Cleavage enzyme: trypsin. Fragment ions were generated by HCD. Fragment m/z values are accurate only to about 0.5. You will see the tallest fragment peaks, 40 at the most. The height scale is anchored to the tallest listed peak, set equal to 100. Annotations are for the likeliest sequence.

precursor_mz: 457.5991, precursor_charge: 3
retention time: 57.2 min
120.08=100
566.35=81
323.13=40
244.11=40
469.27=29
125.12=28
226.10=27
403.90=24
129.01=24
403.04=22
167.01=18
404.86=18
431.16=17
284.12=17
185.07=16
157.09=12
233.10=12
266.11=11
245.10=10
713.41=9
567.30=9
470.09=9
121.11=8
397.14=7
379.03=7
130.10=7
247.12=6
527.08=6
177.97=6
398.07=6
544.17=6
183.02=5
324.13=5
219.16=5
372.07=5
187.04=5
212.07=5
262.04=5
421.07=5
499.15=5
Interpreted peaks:
mz,ion
120.08,F immonium
129.01,y1-H2O
212.07,b2
226.10,y2-H2O
244.11,y2
372.07,y3
403.04,b7^2+
469.27,y4
470.09,y4 M+1
566.35,y5
567.30,y5 M+1
713.41,y6
Proposed sequence: [Carbamidomethyl]-GPSVFIFPPKPK (weak, 60%); something else (weak, 40%)
Measured neutral mass: 1369.775 Da